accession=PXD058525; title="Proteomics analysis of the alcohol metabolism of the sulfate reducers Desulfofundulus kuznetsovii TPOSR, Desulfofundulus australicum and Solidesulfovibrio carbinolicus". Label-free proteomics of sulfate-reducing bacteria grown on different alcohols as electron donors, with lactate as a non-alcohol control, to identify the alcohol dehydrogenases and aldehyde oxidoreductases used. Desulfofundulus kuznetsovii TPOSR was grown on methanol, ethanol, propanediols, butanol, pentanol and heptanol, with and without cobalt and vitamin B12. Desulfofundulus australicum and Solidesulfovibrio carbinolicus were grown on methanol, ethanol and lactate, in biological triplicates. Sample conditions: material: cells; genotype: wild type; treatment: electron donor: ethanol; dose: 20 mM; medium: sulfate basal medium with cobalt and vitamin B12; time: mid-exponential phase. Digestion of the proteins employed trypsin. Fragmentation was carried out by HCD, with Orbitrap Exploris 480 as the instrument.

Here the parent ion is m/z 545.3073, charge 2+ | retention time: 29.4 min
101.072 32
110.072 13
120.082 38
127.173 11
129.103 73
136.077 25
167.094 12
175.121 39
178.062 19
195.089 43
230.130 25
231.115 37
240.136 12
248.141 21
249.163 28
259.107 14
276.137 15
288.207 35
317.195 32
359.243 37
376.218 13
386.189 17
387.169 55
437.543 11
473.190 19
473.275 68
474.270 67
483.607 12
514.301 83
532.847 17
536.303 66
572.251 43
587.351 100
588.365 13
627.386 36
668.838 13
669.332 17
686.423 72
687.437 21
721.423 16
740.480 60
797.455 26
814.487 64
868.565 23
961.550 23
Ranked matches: {"QFQVIDALR": "confident"}
Modifications: none
Elemental formula: C49H80N14O14
Calculated monoisotopic mass: 1088.5978 Da
Explained intensity: 48%
Bond coverage: 8 of 8
Source protein: Uridine kinase (C3Y92_01190, A0A4P6HHG7)
Neutral mass: 1088.600 Da
Residues whose order the peaks leave open: none
Interpreted peaks: 101.072 = a1, 120.082 = imm F, 175.121 = y1, 248.141 = a2, 259.107 = b2-NH3, 276.137 = b2, 288.207 = y2, 359.243 = y3, 386.189 = b3-H2O, 387.169 = b3-NH3, 474.270 = y4, 536.303 = prec-H2O++, 587.351 = y5, 686.423 = y6, 797.455 = y7-NH3, 814.487 = y7, 961.550 = y8